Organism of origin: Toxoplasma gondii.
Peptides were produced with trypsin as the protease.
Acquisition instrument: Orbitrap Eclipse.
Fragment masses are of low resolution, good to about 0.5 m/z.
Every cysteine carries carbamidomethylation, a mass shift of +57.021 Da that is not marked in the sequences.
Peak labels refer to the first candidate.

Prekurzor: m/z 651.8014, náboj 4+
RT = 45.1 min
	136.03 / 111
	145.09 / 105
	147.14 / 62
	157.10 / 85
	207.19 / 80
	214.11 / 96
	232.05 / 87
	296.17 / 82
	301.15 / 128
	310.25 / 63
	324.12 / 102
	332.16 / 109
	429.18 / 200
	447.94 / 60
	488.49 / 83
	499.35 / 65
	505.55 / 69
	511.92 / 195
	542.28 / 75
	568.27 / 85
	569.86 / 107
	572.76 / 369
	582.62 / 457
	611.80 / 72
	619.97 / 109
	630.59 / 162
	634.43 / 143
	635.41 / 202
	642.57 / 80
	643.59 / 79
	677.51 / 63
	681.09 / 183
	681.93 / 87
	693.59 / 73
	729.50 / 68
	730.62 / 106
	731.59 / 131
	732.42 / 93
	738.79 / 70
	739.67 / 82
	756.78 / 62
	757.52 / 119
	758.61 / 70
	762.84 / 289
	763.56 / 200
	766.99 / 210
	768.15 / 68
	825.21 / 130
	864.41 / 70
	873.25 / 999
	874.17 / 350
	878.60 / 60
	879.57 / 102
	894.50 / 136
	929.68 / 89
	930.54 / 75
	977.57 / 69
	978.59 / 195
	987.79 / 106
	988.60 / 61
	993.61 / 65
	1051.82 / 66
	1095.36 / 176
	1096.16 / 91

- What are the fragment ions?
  {"y4": 499.35, "y6": 757.52, "y7": 894.50, "y7++": 447.94, "y8": 993.61, "y10++": 630.59, "y11++": 681.09, "y12++": 731.59, "y13++": 766.99, "y13+++": 511.92, "y15++": 873.25, "y15+++": 582.62, "y16++": 929.68, "y18++": 1051.82, "y19++": 1095.36, "y19+++": 730.62, "y20+++": 762.84, "b2": 145.09, "b3": 232.05, "y1-H2O": 157.10, "b3-H2O": 214.11, "b4-H2O": 301.15, "y6 isotope": 758.61}

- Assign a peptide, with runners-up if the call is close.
  SGSSPSEDLPDATTHEVHEEINPR
Estimated probability: 99%